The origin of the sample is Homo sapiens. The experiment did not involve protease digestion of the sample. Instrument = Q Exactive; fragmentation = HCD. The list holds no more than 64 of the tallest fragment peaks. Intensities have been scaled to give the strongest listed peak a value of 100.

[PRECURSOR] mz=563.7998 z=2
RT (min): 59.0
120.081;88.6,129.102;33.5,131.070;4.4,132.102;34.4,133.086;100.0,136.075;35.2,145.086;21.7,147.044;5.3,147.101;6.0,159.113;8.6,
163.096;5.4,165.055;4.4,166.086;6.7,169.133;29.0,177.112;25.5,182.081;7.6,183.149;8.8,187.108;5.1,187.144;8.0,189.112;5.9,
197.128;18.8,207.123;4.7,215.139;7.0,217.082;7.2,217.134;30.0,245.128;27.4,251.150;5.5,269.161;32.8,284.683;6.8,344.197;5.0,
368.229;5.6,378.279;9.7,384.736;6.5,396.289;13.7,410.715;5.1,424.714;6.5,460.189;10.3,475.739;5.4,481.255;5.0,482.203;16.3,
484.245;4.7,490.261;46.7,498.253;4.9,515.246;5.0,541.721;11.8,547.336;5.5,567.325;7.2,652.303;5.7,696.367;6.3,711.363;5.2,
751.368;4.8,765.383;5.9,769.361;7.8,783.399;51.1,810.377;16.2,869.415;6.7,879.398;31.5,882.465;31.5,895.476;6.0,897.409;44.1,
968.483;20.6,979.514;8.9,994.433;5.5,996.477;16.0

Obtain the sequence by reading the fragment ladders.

Neutral precursor mass: 1125.585 Da, from m/z 563.7998 at charge 2+.

Take water plus a proton (19.018) as the start and read the y series from the C-terminus:
y1 132.102: +113.084 = L/I
y2 269.161: +137.059 = H
y3 368.229: +99.068 = V
y5 567.325: +199.096 = a gap that may be A + Q (this step gives no order)
y6 696.367: +129.042 = E
y7 783.399: +87.032 = S
y8 882.465: +99.066 = V
y9 979.514: +97.049 = P
From the final y ion to the full peptide (MH+): 147.08 = F

Stepping through the b ions from the N-terminus, beginning from a proton (1.007):
b2 245.128: +244.121 = a gap that may be F + P, or L/I + M (this step gives no order)
b3 344.197: +99.069 = V

That gives FPVSE[199.096]VHL; these steps do not settle the rest. L = Leu or Ile.

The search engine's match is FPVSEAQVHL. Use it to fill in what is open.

199.096 Da is AQ, whose residues add up to 199.096.
Calculated mass 1125.582 Da; observed 1125.585 Da.

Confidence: secure, 99%
Peak assignments:
120.081: F immonium
783.399: y(7)
490.261: y(9)^2
132.102: y(1)
269.161: y(2)
882.465: y(8)
217.134: a(2)
245.128: b(2)
979.514: y(9)
567.325: y(5)
696.367: y(6)
765.383: y(7)-H2O
368.229: y(3)
251.150: y(2)-H2O
344.197: b(3)
481.255: y(9)-H2O^2
498.253: b(9)^2